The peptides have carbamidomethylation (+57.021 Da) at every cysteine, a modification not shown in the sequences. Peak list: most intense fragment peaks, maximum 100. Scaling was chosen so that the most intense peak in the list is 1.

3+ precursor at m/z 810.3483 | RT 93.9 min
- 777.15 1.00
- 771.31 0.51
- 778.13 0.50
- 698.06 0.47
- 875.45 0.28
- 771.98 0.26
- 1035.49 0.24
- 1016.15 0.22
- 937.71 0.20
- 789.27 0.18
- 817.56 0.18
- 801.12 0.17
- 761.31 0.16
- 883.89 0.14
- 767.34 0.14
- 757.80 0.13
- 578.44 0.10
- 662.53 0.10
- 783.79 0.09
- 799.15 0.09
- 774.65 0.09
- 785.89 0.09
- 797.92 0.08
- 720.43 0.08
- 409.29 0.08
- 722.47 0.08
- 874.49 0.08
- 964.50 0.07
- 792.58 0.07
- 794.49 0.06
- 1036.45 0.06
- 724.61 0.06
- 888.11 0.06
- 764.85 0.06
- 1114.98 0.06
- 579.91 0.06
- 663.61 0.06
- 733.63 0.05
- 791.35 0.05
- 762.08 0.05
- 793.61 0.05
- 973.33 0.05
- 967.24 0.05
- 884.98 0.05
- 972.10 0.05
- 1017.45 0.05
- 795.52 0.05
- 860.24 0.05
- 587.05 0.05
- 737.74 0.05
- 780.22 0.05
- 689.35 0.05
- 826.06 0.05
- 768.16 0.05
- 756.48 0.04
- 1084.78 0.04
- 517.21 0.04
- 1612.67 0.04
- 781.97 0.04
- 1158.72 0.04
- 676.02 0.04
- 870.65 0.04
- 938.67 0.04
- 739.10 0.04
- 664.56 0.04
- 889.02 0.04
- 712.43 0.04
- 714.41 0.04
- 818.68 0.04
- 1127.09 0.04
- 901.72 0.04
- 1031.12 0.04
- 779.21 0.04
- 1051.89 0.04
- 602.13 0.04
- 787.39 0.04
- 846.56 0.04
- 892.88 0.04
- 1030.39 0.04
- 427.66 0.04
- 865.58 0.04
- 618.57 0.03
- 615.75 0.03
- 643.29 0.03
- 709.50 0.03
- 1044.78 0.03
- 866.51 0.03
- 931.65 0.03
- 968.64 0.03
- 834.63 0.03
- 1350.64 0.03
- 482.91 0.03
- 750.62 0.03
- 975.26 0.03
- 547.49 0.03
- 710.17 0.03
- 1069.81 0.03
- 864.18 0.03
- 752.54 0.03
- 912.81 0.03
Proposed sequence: AEPTPS[+79.9663]PQFPFADM[+15.9949]PPPDTYK 80% or AEPT[+79.9663]PSPQFPFADM[+15.9949]PPPDTYK 10%
The fragments leave the site open.
Measured neutral mass: 2428.023 Da
Labelled peaks (top candidate):
m/z 662.53: b7-H3PO4
m/z 663.61: b7-H3PO4 isotope
m/z 698.06: y12^2+
m/z 720.43: y6
m/z 757.80: b14-H3PO4^2+
m/z 771.31: y13^2+
m/z 797.92: b14-H2O^2+
m/z 817.56: y7
m/z 818.68: y7 isotope
m/z 883.89: y15^2+
m/z 964.50: y8
m/z 1016.15: y17^2+
m/z 1035.49: b9
m/z 1036.45: b9 isotope
m/z 1350.64: b12
m/z 1612.67: b14

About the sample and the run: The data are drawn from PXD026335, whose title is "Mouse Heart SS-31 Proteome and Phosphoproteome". The sample was sourced from Mus musculus. The study asks how aging changes the heart proteome and phosphoproteome in mice, and whether the mitochondria-targeted peptide elamipretide (SS-31) reverses these changes. Hearts from young mice, old mice, and old mice treated with elamipretide for 8 weeks were analysed by label-free shotgun proteomics. Conditions of this sample: material: heart; extract: phosphopeptide enrichment (Fe-IMAC); method: LTQ Orbitrap Velos, CID ion trap MS/MS. Digestion: trypsin. Fragmentation method: CID. Expect fragment mass errors of up to 0.5 m/z.